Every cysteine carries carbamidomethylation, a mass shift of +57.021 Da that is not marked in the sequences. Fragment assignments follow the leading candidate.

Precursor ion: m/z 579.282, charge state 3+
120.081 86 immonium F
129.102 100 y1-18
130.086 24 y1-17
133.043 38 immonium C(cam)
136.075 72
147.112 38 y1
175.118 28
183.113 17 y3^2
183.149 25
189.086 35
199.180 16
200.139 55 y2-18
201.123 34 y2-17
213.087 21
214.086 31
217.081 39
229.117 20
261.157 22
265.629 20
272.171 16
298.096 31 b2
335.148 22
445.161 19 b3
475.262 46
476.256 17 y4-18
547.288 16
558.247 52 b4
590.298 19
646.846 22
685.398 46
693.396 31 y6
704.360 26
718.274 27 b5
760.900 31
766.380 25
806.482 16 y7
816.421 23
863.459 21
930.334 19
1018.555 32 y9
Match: HCFICPDIAKEFAK
Confidence: 99%
Modified residues: only the fixed ones
Share of listed intensity explained: 48%
Bonds covered: 8 of 13
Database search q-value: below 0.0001
Organism: Nasonia vitripennis
Measured neutral mass: 1734.824 Da

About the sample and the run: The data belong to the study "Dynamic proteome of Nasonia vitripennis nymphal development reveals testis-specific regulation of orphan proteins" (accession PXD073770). The sample comes from Nasonia vitripennis. Enzyme used for proteolysis: trypsin. The mass spectrometer used for acquisition was Q Exactive HF.